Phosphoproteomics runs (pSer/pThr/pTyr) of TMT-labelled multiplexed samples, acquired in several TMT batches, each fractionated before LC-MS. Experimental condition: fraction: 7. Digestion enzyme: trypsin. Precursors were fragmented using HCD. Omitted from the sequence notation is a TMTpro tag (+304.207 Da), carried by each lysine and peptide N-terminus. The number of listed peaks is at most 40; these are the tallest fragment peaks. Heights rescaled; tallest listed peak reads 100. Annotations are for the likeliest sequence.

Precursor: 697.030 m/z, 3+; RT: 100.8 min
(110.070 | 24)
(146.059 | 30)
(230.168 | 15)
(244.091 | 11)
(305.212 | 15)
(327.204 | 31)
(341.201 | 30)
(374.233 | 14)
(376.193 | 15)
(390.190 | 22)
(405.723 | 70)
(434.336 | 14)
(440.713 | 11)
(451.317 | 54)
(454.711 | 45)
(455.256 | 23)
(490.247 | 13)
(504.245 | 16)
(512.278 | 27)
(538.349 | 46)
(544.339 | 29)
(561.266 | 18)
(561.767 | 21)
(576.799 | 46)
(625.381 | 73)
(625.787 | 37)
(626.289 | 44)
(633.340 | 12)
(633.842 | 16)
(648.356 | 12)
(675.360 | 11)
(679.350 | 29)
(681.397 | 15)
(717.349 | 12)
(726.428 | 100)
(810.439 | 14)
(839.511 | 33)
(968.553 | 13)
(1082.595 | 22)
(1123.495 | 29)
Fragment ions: 110.070 immonium H, 244.091 NE internal, 305.212 whole tag, 341.201 b4-H3PO4++, 390.190 b4++, 405.723 b5-H3PO4++, 451.317 y1+, 454.711 b5++, 455.256 b6-H3PO4++, 504.245 b6++, 512.278 b7-H3PO4++, 538.349 y2+, 544.339 b3-H3PO4+, 561.266 b7++, 561.767 b7++ 13C, 576.799 b8-H3PO4++, 625.381 y3+, 625.787 b8++, 626.289 b8++ 13C, 633.340 b9-H3PO4++, 633.842 b9-H3PO4++ 13C, 681.397 b4-H3PO4+, 726.428 y4+, 810.439 b5-H3PO4+, 839.511 y5+, 968.553 y6+, 1082.595 y7+
Possible identities:
#1 S[+79.9663]LGHEVNELTSSK - firm
Elemental formula: C74[13C]14H148N19[15N]4O32P | Share of listed intensity explained: 79% | Bond coverage: 9 of 12 | Order not fixed by the main ion series: S1-H4